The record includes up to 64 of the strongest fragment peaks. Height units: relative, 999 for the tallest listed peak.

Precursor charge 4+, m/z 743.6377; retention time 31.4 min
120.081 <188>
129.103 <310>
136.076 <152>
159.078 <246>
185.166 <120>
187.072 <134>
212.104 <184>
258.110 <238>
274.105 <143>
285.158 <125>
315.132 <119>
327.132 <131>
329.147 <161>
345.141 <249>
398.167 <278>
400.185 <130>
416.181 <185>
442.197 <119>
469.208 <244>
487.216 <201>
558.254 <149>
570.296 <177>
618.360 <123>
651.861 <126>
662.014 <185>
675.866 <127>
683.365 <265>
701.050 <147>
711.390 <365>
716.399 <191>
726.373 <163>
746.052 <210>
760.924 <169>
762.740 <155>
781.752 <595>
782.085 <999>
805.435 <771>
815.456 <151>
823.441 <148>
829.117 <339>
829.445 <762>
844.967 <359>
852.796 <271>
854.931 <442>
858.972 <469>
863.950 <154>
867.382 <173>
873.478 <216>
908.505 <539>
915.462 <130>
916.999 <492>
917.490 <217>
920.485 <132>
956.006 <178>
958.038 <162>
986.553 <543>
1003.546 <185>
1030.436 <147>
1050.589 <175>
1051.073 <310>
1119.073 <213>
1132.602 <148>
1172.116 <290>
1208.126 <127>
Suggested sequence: ASADAAAAGGEQGVVSAQKAVEGAEKALATSR (prob. 99%)
Elemental formula: C122H207N39O47 | Theoretical neutral mass: 2970.5007 Da | Error: +7.1 ppm | Share of listed intensity explained: 61% | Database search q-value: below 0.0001 | Source protein: Efflux transporter, RND family, MFP subunit (DEACI_0234, A0A8S0W1N3) | Protein positions: 186-217 | Observed mass: 2970.522 Da
Ions assigned: 159.078 (b2); 187.072 (int(AD)); 212.104 (b3-H2O); 258.110 (int(EQ)); 274.105 (int(SAD)); 285.158 (int(QGV)); 315.132 (int(GEQ)); 327.132 (b4-H2O); 329.147 (int(ADAA)); 345.141 (b4); 398.167 (b5-H2O); 416.181 (b5); 469.208 (b6-H2O); 487.216 (b6); 558.254 (b7); 618.360 (y6); 651.861 (y13(2+)); 762.740 (y23(3+)); 781.752 (y24(3+)); 782.085 (y24(3+) 13C); 805.435 (y25(3+)); 815.456 (y16(2+)); 829.117 (y26(3+)); 829.445 (y26(3+) 13C); 852.796 (y27(3+)); 858.972 (y17(2+)); 908.505 (y18(2+)); 920.485 (b21(2+)); 958.038 (y19(2+)); 986.553 (y20(2+)); 1003.546 (y10); 1050.589 (y21(2+)); 1132.602 (y11); 1172.116 (y24(2+))

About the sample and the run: Organism of origin: Acididesulfobacillus acetoxydans. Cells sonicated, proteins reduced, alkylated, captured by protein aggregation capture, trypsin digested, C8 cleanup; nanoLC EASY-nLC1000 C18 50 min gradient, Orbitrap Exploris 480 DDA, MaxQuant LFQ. Recorded for this sample: strain: DSM 29876; material: cells; medium: anoxic basal medium with glycerol and yeast extract; time: mid-exponential phase; treatment: sulfate as electron acceptor (20 mM sulfate). The protease here was trypsin. The instrument was Orbitrap Exploris 480, and the fragmentation method was HCD.